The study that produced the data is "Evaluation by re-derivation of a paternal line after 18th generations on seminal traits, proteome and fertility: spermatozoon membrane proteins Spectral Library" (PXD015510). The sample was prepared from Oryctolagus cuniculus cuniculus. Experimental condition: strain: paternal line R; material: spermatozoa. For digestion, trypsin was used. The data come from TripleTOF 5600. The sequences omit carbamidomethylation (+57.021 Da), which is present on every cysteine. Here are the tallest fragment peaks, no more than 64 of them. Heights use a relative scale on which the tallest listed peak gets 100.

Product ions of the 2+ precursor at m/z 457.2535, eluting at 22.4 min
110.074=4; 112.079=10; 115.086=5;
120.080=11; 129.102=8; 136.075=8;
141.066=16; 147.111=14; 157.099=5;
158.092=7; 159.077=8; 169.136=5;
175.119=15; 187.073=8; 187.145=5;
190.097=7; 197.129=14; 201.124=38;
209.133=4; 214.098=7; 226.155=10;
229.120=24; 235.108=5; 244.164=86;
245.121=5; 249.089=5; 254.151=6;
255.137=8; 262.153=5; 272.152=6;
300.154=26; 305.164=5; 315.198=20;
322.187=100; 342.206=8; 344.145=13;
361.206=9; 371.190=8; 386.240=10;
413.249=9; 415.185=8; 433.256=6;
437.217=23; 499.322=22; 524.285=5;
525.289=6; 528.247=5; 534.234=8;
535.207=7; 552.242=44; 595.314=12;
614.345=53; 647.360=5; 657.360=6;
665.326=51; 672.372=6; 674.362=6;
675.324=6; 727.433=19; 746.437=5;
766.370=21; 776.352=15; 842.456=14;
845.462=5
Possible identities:
1) ADIDIAAPK (99%)
Modified residues: none
Elemental formula: C40H68N10O14
Calculated monoisotopic mass: 912.4916 Da
Precursor error: +0.9 ppm
Backbone bonds with an ion: 8 of 8
Measured neutral mass: 912.492 Da
Peaks accounted for: 129.102: y1-H2O | 147.111: y1 | 159.077: a2 | 187.073: b2 | 226.155: y2-H2O | 244.164: y2 | 300.154: b3 | 315.198: y3 | 344.145: int(DID) | 371.190: int(DIAA) | 386.240: y4 | 415.185: b4 | 499.322: y5 | 614.345: y6 | 727.433: y7 | 842.456: y8